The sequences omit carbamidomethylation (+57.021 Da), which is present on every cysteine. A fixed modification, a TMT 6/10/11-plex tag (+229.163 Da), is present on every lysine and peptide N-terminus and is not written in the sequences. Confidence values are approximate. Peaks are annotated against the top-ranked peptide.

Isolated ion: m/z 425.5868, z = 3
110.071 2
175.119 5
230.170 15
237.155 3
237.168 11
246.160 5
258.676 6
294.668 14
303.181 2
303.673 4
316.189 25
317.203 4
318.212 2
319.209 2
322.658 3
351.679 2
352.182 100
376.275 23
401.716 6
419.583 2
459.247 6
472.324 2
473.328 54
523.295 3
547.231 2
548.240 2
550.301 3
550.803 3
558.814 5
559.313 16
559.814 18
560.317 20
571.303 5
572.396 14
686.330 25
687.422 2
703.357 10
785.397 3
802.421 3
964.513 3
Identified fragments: 376.275: y1; 473.328: y2; 237.168: y2++; 572.396: y3; 687.422: y4; 317.203: b1; 237.155: b2++; 294.668: b3++; 703.357: b4; 352.182: b4++; 802.421: b5; 401.716: b5++; 571.303: b3-NH3; 686.330: b4-NH3; 785.397: b5-NH3; 419.583: p-H2O+++; 230.170: intact tag
Sequence: SRDDVPK (confidence 99%)
PTMs: only the fixed ones; Molecular formula: C49[13C]8H97N13[15N]2O17; Theoretical neutral mass: 1273.7396 Da; Mass error: -0.8 ppm; Share of listed intensity explained: 68%; Bond coverage: 6 of 6; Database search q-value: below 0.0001; Precursor neutral mass: 1273.739 Da; Order not shown by the fragments: none

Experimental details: Sample source (organism): Mus musculus. Digestion protease: trypsin. The measurements used Orbitrap Exploris 240 as the mass spectrometer and HCD for fragmentation.